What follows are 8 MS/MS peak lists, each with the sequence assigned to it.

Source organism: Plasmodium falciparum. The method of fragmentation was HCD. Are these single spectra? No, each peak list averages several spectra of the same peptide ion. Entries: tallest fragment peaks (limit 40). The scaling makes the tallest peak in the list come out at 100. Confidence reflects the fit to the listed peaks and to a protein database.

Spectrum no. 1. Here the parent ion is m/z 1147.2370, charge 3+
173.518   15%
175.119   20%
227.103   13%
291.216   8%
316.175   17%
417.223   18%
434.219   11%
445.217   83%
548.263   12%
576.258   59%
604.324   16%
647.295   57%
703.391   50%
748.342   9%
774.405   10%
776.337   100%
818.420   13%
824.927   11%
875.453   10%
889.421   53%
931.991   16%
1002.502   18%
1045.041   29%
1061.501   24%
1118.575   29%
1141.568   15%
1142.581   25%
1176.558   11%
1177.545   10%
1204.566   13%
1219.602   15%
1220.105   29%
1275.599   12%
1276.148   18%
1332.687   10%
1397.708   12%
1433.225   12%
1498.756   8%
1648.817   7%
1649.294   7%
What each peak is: y1 (175.119), y3 (434.219), y5 (604.324), y6 (703.391), y7 (818.420), y9 (1061.501), y11 (1275.599), y12^2 (774.405), y13^2 (824.927), y14^2 (875.453), y15^2 (931.991), y17^2 (1045.041), y18^2 (1118.575), y20^2 (1219.602), y21^2 (1276.148), y22^2 (1332.687), b2 (316.175), b3 (445.217), b4 (576.258), b5 (647.295), b6 (776.337), b7 (889.421), b8 (1002.502), b10 (1204.566), a3 (417.223), a4 (548.263), a6 (748.342), a10 (1176.558), prec-NH3^3 (1141.568), int(PE) (227.103), a10 isotope (1177.545), y20^2 isotope (1220.105)
What it could be:
1) (itraq4)-GNEMAEILSDFPELTTK(itraq4)VDNEDVGIMQR (0.99)
Order not shown by the fragments: G1-N2, S9-D10, P12-E13, V18-D19, N20-E21, G24-I25, M26-Q27

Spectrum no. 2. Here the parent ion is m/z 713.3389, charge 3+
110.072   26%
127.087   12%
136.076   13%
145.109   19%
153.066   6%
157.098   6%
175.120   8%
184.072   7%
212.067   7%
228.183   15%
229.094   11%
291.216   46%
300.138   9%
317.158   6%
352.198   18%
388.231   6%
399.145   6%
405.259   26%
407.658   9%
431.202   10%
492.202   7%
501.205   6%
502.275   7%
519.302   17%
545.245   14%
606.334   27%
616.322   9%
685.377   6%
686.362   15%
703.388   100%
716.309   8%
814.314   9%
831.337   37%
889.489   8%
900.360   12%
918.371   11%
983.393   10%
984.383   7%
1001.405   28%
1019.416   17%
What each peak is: y1 (291.216), y2 (405.259), y3 (519.302), y4 (606.334), y5 (703.388), y5^2 (352.198), y7 (889.489), b2 (317.158), b3 (431.202), b4 (545.245), b6 (716.309), b7 (831.337), b8 (918.371), b9 (1019.416), y2-NH3 (388.231), y3-NH3 (502.275), y5-H2O (685.377), y5-NH3 (686.362), b7-NH3 (814.314), b8-H2O (900.360), b9-H2O (1001.405), int(NN) (229.094), cleaved tag (145.109)
What it could be:
1) (itraq4)-GDNNNGDSTMVSVPSNNK(itraq4) (0.99)
Order not shown by the fragments: G1-D2, N5-G6, M10-V11, S12-V13

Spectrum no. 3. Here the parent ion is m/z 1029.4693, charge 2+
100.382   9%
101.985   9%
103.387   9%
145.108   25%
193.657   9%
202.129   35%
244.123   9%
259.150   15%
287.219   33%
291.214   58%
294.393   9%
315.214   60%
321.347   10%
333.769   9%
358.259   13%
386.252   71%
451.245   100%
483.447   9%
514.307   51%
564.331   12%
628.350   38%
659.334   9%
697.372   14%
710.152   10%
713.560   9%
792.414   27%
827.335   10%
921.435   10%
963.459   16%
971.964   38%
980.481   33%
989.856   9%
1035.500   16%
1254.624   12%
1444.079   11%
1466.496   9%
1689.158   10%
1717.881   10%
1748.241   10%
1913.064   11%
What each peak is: y1 (291.214), y2 (451.245), y3 (564.331), y5 (792.414), y7 (1035.500), b1 (202.129), b2 (315.214), b3 (386.252), b4 (514.307), b5 (628.350), b6-H3PO4 (697.372), a2 (287.219), a3 (358.259), prec-H3PO4^2 (980.481), cleaved tag (145.108)
What it could be:
1) (itraq4)-GIAQNS(ph)NNNENNIC(cam)K(itraq4) (0.99)
Order not shown by the fragments: S6-N8, N9-E10

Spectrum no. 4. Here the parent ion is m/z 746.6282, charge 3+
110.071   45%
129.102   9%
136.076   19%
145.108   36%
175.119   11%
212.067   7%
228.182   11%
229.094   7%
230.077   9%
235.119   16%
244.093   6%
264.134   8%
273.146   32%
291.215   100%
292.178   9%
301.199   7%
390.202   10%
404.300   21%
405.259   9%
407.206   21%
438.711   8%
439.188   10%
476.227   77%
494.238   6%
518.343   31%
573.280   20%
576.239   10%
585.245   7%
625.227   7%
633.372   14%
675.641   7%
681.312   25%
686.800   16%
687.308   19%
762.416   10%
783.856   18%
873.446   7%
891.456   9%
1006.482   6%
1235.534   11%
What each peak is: y1 (291.215), y2 (404.300), y3 (518.343), y4 (633.372), y5 (762.416), y6 (891.456), y7 (1006.482), b1 (292.178), b2 (407.206), y6-H2O (873.446), y9-H3PO4 (1235.534), y10-H3PO4^2 (686.800), y12-H3PO4^2 (783.856), b3-H3PO4 (476.227), b4-H3PO4 (573.280), b9-H3PO4^2 (625.227), int(DN) (230.077), int(PH) (235.119), immonium H (110.071), cleaved tag (145.108), y10-H3PO4^2 isotope (687.308)
What it could be:
1) (itraq4)-FDS(ph)PPHS(ph)C(cam)DEEDNIK(itraq4) (0.99)
Order not shown by the fragments: S3-C8

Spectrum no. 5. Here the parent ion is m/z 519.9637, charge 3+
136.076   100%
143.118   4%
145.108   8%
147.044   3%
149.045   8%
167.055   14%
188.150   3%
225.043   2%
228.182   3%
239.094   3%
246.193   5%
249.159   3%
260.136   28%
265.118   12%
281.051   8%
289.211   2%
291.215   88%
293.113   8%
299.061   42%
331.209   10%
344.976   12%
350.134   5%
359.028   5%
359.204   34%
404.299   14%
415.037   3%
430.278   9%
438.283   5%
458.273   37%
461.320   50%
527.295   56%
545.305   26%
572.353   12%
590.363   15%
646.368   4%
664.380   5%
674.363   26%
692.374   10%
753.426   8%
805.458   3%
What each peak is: y1 (291.215), y2 (404.299), y3 (461.320), y4 (590.363), y5 (753.426), b1 (260.136), b2 (359.204), b3 (458.273), b4 (545.305), b5 (692.374), b6 (805.458), y4-H2O (572.353), b4-H2O (527.295), b5-H2O (674.363), a2 (331.209), a3 (430.278), a5 (664.380), int(YE-CO) (265.118), int(YE) (293.113), int(YEG) (350.134), immonium Y (136.076), cleaved tag (145.108)
What it could be:
1) (itraq4)-DVVSFIYEGIK(itraq4) (0.99)
Order not shown by the fragments: none

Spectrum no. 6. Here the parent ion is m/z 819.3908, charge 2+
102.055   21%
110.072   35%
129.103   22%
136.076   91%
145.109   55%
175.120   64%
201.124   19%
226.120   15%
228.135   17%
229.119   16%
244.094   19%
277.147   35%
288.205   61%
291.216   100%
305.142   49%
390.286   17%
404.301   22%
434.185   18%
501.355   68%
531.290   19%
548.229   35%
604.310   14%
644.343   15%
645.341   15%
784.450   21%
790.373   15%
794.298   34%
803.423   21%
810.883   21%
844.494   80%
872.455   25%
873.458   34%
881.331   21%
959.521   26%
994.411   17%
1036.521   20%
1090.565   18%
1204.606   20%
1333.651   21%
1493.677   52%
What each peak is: y1 (175.120), y2 (288.205), y4 (531.290), y7 (844.494), y8 (959.521), y9 (1090.565), y10 (1204.606), y11 (1333.651), b1 (305.142), b2 (434.185), b3 (548.229), b5 (794.298), b6 (881.331), b7 (994.411), a1 (277.147), prec-NH3^2 (810.883), int(SL) (201.124), int(IN) (228.135), int(EN) (244.094), immonium E (102.055), cleaved tag (145.109)
What it could be:
1) (itraq4)-C(cam)ENMDSLINEIR (0.99)
Order not shown by the fragments: N9-E10

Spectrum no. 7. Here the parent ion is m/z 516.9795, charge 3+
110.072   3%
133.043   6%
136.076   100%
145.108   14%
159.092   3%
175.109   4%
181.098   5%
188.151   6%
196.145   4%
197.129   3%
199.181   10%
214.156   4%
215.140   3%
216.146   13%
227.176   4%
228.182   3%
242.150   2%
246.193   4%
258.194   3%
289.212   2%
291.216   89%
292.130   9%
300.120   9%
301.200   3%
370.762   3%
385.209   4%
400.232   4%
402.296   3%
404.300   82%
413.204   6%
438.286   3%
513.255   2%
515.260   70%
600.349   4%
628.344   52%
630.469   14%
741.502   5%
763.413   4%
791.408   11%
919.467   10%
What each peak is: y1 (291.216), y2 (404.300), y4 (630.469), b1 (216.146), b3 (400.232), b4 (515.260), b5 (628.344), b6 (791.408), b7 (919.467), y5-NH3 (741.502), a1 (188.151), a5 (600.349), a6 (763.413), int(II-CO) (199.181), int(QI-CO) (214.156), int(II) (227.176), int(QI) (242.150), int(YQ) (292.130), int(PSD) (300.120), int(PSDL) (413.204), immonium Y (136.076), cleaved tag (145.108)
What it could be:
1) (itraq4)-APSDLYQIILK(itraq4) (0.99)
Order not shown by the fragments: P2-S3

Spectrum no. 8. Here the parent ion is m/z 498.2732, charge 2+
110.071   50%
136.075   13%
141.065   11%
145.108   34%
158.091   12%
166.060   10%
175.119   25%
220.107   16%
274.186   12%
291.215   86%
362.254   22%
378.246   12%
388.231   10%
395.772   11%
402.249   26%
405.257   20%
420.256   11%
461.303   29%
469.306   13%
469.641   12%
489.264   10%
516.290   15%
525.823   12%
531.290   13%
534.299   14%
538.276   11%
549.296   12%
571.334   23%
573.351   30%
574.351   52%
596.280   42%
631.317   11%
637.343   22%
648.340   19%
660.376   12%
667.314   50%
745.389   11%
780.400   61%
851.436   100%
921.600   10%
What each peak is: y1 (175.119), y5 (596.280), y6 (667.314), y7 (780.400), b5 (571.334), y1-NH3 (158.091), prec-H2O^2 (489.264), immonium Y (136.075), cleaved tag (145.108)
What it could be:
1) (itraq4)-ALAGNYSR (0.99)
Order not shown by the fragments: G4-N5, Y6-S7